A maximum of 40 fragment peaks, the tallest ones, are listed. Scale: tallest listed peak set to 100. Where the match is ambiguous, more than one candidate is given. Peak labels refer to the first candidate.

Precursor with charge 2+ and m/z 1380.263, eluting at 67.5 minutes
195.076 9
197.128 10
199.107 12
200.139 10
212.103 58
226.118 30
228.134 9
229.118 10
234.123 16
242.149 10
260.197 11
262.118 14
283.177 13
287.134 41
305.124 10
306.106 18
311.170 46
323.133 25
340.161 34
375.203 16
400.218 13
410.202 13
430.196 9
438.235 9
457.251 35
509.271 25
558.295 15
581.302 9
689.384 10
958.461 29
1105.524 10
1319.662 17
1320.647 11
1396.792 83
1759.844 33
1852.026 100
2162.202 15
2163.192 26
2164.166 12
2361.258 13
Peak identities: y4+ 457.251, y5+ 558.295, y13+ 1396.792, y18+ 1852.026, y21+ 2162.202, b3+ 287.134, b4+ 400.218, internal PNV 311.170, internal PTPN 410.202, internal PTPNV 509.271, y21+ iso1 2163.192
Best hit: TANLPTPNVPATSVPPIYAALLTPQGR (prob. 0.90)
Formula: C125H203N33O37; Intensity explained: 46%; Bond coverage: 7 of 26; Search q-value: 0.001; Observed mass: 2758.511 Da; Residues whose order the peaks leave open: T1-N3, P5-T6, P7-V9, P10-V14, P15-L22, P24-R27

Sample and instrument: Digestion protease: trypsin. The method of fragmentation was HCD.